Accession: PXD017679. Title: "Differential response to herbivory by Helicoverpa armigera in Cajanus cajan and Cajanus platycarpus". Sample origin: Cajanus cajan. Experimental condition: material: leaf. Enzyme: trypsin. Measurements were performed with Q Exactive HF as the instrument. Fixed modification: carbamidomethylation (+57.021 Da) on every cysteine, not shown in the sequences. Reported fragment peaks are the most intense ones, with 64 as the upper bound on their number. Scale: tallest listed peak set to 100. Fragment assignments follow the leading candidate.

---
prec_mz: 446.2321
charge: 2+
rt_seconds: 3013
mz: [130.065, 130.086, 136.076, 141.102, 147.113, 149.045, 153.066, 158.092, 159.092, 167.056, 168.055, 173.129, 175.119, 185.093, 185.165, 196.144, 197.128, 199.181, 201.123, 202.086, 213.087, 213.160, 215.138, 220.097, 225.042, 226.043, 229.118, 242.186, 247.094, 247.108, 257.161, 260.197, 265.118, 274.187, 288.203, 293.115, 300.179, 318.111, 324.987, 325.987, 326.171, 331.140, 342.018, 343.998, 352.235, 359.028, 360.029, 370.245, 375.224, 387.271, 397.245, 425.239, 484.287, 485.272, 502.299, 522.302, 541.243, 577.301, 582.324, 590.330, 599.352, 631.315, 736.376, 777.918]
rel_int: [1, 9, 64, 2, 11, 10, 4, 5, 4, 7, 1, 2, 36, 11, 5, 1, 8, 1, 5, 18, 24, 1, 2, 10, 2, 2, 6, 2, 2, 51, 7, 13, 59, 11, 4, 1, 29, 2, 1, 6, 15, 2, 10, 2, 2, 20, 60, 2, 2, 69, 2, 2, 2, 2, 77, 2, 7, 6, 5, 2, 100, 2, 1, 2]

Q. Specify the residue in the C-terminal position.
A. R, arginine.

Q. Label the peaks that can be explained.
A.
m/z 175.119: y1 +R
m/z 274.187: y2 +V
m/z 387.271: y3 +L
m/z 502.299: y4 +D
m/z 599.352: y5 +P
m/z 300.179: y5²⁺
m/z 293.115: b2 +EY
m/z 158.092: y1-NH3
m/z 257.161: y2-NH3
m/z 370.245: y3-NH3
m/z 484.287: y4-H2O
m/z 485.272: y4-NH3
m/z 582.324: y5-NH3
m/z 265.118: a2
m/z 185.093: internal-PD-CO
m/z 185.165: internal-LV-CO
m/z 201.123: internal-DL-CO
m/z 213.087: internal-PD
m/z 213.160: internal-LV
m/z 229.118: internal-DL
m/z 326.171: internal-PDL
m/z 425.239: internal-PDLV
m/z 136.076: Imm-Y

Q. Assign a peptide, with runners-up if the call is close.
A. EYPDLVR
Est. probability: 0.99

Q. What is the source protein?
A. Uncharacterized protein (KK1_018646, A0A151TAI6), residues 110 to 116.

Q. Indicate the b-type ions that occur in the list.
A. b2.